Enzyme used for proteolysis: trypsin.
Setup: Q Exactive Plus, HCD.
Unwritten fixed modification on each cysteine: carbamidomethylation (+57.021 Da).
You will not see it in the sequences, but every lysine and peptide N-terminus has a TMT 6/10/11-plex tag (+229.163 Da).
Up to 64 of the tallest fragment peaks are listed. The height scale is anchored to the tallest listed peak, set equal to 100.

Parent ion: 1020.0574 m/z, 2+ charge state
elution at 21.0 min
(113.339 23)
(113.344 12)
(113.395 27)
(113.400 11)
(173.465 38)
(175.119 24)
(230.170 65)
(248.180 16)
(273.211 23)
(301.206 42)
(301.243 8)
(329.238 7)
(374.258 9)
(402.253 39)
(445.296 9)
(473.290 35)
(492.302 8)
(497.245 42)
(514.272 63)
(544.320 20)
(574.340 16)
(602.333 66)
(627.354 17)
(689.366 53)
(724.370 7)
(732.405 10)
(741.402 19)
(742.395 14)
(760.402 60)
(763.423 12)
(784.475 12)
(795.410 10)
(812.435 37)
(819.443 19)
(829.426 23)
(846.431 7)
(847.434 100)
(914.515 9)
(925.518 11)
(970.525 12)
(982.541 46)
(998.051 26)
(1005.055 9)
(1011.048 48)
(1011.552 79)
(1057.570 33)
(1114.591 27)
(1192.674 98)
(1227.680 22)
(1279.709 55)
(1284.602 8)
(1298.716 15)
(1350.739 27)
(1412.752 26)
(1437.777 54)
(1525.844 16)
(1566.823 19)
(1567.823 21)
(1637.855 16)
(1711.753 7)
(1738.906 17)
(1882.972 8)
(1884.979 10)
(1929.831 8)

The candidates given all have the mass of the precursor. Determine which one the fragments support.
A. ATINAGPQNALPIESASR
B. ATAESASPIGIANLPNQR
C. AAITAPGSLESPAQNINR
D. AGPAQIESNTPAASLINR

B: ATAESASPIGIANLPNQR. Matches among the b and y ions: 8 for A, 27 for B, 7 for C and 6 for D.

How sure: 99%
Identified fragments: 175.12 y(1), 230.17 tag ion, 273.21 a(1), 301.21 b(1), 374.26 a(2), 402.25 b(2), 445.30 a(3), 473.29 b(3), 497.25 y(4)-17, 514.27 y(4), 574.34 a(4), 602.33 b(4), 627.35 y(5), 689.37 b(5), 724.37 y(6)-17, 732.41 a(6), 741.40 y(6), 742.40 b(6)-18, 760.40 b(6), 795.41 y(7)-17, 812.44 y(7), 819.44 a(7), 829.43 b(7)-18, 847.43 b(7), 925.52 y(8), 982.54 y(9), 1011.05 precursor-18^2+, 1011.55 precursor-18^2+ isotope, 1057.57 b(9), 1114.59 b(10), 1192.67 y(11), 1227.68 b(11), 1279.71 y(12), 1298.72 b(12), 1350.74 y(13), 1412.75 b(13), 1437.78 y(14), 1525.84 b(14), 1566.82 y(15), 1567.82 y(15) isotope, 1637.86 y(16), 1738.91 y(17)